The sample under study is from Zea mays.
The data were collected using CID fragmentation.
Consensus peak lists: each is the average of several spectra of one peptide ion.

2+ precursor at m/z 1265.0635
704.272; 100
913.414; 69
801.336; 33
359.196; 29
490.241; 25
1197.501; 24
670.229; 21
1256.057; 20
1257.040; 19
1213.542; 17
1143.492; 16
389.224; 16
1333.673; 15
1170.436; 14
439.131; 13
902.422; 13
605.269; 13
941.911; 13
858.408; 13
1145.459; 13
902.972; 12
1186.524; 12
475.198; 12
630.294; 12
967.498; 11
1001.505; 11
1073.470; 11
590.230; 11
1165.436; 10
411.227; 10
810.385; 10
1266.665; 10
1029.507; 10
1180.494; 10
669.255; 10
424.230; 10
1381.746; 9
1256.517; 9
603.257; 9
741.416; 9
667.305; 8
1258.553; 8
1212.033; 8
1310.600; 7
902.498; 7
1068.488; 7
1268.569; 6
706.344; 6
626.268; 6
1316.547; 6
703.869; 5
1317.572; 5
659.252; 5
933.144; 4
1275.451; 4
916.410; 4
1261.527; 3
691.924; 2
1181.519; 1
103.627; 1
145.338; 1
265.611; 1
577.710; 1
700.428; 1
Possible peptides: {"DTSTANNPPPFAPSDDPTVDMPSR": 0.90}
Formula: C106H161N29O41S
Theoretical neutral mass: 2528.1125 Da
Intensity explained: 44%
Residues whose order the peaks leave open: D1-N6, P9-A12, S14-D16, P17-V19, P22-R24
Annotated peaks:
  359.20 y3
  490.24 y4
  590.23 b6
  605.27 y5
  704.27 b7
  801.34 b8
  902.42 y8
  913.41 y17++
  1213.54 b12
  1256.06 parent-H2O++
  1256.52 parent-NH3++
  1310.60 b13
  1316.55 y12
  1317.57 y12 M+1